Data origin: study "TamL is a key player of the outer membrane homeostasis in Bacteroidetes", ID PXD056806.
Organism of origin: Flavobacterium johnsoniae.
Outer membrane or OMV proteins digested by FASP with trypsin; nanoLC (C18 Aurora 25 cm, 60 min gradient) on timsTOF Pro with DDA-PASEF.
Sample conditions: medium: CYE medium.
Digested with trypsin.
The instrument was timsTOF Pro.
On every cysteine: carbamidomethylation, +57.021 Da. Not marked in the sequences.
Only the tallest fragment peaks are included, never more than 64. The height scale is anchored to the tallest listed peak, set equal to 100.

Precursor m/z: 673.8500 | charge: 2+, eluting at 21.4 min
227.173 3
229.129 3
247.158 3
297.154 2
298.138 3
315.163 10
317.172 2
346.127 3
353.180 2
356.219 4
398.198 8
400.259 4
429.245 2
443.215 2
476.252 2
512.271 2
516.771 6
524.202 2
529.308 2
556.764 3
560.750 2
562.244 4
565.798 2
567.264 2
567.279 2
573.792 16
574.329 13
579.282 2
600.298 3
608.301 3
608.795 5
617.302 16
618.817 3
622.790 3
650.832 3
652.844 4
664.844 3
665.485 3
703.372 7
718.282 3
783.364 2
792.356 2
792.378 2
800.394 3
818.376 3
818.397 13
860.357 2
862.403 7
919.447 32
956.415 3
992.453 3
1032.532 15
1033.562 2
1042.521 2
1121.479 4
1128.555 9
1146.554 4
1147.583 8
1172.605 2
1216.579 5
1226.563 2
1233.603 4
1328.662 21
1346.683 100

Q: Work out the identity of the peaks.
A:
574.329 y5
703.372 y6 +E
818.397 y7 +D
919.447 y8 +T
1032.532 y9 +L
516.771 y9^2+
1146.554 y10 +N
573.792 y10^2+
1233.603 y11 +S
617.302 y11^2+
315.163 b3 +ISN
229.129 y2-17
800.394 y7-18
1128.555 y10-18
1216.579 y11-17
608.301 y11-18^2+
608.795 y11-17^2+
297.154 b3-18
298.138 b3-17
512.271 b5-17
956.415 b9-17
664.844 prec-18^2+
1346.683 prec

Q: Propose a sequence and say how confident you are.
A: ISNLTDEAEKAR
Posterior probability: 99%

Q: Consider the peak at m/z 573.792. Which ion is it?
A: The ion y10^2+ gives the peak at m/z 573.792; it corresponds to the last 10 residues (NLTDEAEKAR), charge 2+.